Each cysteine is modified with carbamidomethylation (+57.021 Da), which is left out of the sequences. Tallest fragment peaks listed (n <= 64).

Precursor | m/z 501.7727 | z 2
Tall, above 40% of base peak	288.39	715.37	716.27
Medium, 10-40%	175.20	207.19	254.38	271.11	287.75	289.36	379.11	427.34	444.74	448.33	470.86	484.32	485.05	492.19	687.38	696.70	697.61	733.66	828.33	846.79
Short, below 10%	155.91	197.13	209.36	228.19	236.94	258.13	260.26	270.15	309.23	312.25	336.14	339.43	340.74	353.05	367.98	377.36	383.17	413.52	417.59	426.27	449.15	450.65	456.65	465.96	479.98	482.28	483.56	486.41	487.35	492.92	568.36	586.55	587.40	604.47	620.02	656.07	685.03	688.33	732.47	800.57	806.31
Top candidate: RNQCRLR
Estimated probability: 98%
Formula: C38H71N19O11S; Calculated mass: 1001.5301 Da; Intensity explained: 33%; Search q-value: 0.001; Protein: Cell cycle control protein (M408DRAFT_328421, A0A0C3BCW8); Protein positions: 144-150; Measured neutral mass: 1001.531 Da
Matched peaks: 715.37 -> b(5), 288.39 -> y(2), 175.20 -> y(1), 271.11 -> b(2), 427.34 -> y(3)-17, 828.33 -> b(6), 604.47 -> y(4), 426.27 -> y(3)-18, 270.15 -> y(2)-18, 732.47 -> y(5)

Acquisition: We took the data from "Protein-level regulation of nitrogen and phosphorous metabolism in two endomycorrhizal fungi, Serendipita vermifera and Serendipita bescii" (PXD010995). The sample was sourced from Serendipita vermifera MAFF 305830. The sample: method: 2D LC-MS/MS, LTQ Orbitrap. The sample was digested using trypsin. The fragment scans are low resolution (about ±0.5 m/z).